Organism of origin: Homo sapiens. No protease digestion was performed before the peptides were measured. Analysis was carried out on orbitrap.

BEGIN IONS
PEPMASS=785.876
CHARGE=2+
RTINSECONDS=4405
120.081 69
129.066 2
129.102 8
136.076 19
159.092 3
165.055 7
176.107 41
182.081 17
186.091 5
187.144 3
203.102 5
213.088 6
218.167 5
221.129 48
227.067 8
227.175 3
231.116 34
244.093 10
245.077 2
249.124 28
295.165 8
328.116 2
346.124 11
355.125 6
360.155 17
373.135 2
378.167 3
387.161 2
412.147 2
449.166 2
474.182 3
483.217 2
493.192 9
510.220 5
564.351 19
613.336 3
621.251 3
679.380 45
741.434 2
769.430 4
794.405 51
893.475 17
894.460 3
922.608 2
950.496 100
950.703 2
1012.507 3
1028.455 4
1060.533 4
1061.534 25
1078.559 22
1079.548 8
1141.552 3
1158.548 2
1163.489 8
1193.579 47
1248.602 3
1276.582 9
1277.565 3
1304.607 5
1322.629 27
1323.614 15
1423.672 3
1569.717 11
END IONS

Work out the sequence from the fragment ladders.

Since the precursor at m/z 785.876 has charge 2+, its neutral mass is 1569.737 Da.

The y ladder begins at 19.018 (water plus a proton) and is read from the C-terminus:
y1 182.081: +163.063 = Y
y2 295.165: +113.084 = L/I
y4 564.351: +269.186 = a gap that may be L/I + R (this step gives no order)
y5 679.380: +115.029 = D
y6 794.405: +115.025 = D
y7 893.475: +99.070 = V
y8 950.496: +57.021 = G
y9 1078.559: +128.063 = Q
y10 1193.579: +115.020 = D
y11 1322.629: +129.050 = E
y12 1423.672: +101.043 = T
MH+ minus the last y ion: 147.07 = F

b-ion series, N-terminus onward, starting at 1.007 (a proton):
b2 249.124: +248.117 = a gap that may be F + T (this step gives no order)
b3 378.167: +129.043 = E
b4 493.192: +115.025 = D
b5 621.251: +128.059 = Q
b 1163.489: +542.238 = an open gap
b 1276.582: +113.093 = L/I
MH+ less water exceeds the last b ion by 276.15, corresponding to a gap that may be L/I + Y (this step gives no order)

Across the two ladders, b 1163.489 to the complement of y 564.351: 156.09 = R

Match = FTEDQGVDDRLLY, mass (calc.) = 1569.731 Da. The steps do not tell L from I, so the letters chosen there are not shown by the ladders.

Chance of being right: 0.99
Ion assignments:
mz,ion
182.081,y1 +Y
295.165,y2 +L
564.351,y4 +RL
679.380,y5 +D
794.405,y6 +D
893.475,y7 +V
950.496,y8 +G
1078.559,y9 +Q
1193.579,y10 +D
1322.629,y11 +E
1423.672,y12 +T
249.124,b2 +FT
378.167,b3 +E
493.192,b4 +D
621.251,b5 +Q
1163.489,b10
1276.582,b11 +L
1060.533,y9-H2O
1061.534,y9-NH3
1304.607,y11-H2O
231.116,b2-H2O
360.155,b3-H2O
221.129,a2
227.067,int. ED-H2O
227.175,int. LL
244.093,int. DQ
245.077,int. ED
328.116,int. TED-H2O
346.124,int. TED
355.125,int. EDQ-H2O
373.135,int. EDQ
387.161,int. DDR
474.182,int. TEDQ
120.081,Imm-F
136.076,Imm-Y